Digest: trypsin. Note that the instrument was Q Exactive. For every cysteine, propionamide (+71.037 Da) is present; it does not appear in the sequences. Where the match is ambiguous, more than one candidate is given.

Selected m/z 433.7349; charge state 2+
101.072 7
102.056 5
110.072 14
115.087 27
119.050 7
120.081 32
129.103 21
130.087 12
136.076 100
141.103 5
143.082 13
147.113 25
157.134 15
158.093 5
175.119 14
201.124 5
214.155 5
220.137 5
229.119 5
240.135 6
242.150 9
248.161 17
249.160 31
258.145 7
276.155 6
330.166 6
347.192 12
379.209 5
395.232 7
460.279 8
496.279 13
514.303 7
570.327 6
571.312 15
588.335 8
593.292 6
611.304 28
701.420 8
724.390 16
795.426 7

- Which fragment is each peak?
  a2: 115.087
imm(F): 120.081
y1-H2O: 129.103
y1-NH3: 130.087
b2: 143.082
y1: 147.113
y2: 248.161
internal IDT: 330.166
y3: 395.232
y4: 496.279
y5-H2O: 593.292
y5: 611.304
y6: 724.390
y7: 795.426

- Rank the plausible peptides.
  AAIDTFTK, 0.99

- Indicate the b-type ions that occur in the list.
  b2.

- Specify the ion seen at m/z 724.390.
  The peak at m/z 724.390 is assigned to y6, which represents the last 6 residues (IDTFTK), charge 1+.